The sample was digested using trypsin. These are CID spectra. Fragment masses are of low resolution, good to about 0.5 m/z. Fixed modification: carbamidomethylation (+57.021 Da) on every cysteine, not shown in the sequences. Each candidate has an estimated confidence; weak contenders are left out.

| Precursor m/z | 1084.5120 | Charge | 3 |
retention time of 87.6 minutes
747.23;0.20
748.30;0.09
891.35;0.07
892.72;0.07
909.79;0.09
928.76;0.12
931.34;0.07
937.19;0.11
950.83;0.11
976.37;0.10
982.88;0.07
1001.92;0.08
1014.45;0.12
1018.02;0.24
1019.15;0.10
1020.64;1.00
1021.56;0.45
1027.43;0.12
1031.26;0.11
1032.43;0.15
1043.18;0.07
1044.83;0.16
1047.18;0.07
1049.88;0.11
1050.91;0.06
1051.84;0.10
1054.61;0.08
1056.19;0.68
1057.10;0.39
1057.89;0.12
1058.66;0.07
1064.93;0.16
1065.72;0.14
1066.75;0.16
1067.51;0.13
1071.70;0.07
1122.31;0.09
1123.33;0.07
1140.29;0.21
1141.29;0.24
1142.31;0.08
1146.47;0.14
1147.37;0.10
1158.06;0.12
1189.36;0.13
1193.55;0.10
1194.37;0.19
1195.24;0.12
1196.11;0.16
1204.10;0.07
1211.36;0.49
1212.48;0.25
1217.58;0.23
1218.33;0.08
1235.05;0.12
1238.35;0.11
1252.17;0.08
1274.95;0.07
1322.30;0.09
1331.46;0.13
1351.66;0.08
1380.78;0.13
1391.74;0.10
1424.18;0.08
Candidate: MNEDTGTDYLAPWQLAQVADGGGIGVVEESK as its M+1 isotope
Posterior probability: 0.70
Not ruled out: MNEDTGTDYLAPWQ[Deamidated]LAQVADGGGIGVVEESK (confidence 0.05); MNEDTGTDYLAPWQLAQ[Deamidated]VADGGGIGVVEESK (confidence 0.05); anything else (confidence 0.20)
Precursor neutral mass: 3250.514 Da (M+1 peak)
Interpreted peaks under the best match:
y7 747.23
y7 iso1 748.30
y11-NH3 1014.45
y20++ 1020.64
b9 1027.43
y11 1031.26
y21++ 1056.19
b10-H2O 1122.31
b10 1140.29
y12 1146.47
y12 iso1 1147.37
b11-NH3 or y23++ 1194.37
b23++ 1196.11
b11 1211.36
b11 iso1 1212.48
y13 1217.58